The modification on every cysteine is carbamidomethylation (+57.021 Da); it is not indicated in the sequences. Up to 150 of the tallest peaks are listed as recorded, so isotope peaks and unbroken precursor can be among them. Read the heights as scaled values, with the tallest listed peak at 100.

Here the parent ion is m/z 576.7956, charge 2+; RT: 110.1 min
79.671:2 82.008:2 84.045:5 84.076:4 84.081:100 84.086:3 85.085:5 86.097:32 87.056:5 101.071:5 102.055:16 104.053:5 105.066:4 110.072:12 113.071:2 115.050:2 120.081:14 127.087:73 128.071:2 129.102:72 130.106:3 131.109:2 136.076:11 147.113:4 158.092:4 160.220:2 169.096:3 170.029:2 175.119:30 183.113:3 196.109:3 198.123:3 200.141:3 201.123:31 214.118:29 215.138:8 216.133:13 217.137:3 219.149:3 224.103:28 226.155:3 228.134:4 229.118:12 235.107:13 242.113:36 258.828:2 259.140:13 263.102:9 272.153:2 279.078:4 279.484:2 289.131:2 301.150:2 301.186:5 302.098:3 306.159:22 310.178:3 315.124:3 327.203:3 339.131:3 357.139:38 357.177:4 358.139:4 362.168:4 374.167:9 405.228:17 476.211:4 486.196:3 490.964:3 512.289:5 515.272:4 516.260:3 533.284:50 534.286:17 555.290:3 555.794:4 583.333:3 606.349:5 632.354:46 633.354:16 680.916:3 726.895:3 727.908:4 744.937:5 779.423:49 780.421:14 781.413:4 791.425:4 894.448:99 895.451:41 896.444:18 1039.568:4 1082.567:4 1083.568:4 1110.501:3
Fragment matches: 84.045 -> immonium Q-NH3, 84.081 -> immonium K-NH3, 85.085 -> immonium K-NH3 iso1, 101.071 -> immonium Q, 104.053 -> immonium M, 120.081 -> immonium F, 158.092 -> y1-NH3, 175.119 -> y1, 200.141 -> internal-VQ-CO, 228.134 -> internal-VQ, 235.107 -> internal-DF-CO, 242.113 -> b2-NH3, 259.140 -> b2, 263.102 -> internal-DF, 289.131 -> y2-NH3, 306.159 -> y2, 327.203 -> internal-VQV, 357.139 -> b3-NH3, 358.139 -> b3-NH3 iso1, 362.168 -> internal-DFV, 374.167 -> b3, 405.228 -> y3, 515.272 -> y4-H2O, 516.260 -> y4-NH3, 533.284 -> y4, 534.286 -> y4 iso1, 632.354 -> y5, 633.354 -> y5 iso1, 779.423 -> y6, 780.421 -> y6 iso1, 894.448 -> y7, 895.451 -> y7 iso1
Proposed sequence: (+43.01)-SKDFVQVMR [confident, 99%]
Formula: C49H81N15O15S | Error: +0.8 ppm | Intensity explained: 57% | Bonds covered: 7 of 8 | Organism: Homo sapiens | Observed mass: 1151.577 Da | Residues whose order the peaks leave open: S1-K2

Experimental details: Species: Homo sapiens. Protease for the digest: trypsin. Spectra were acquired by HCD fragmentation.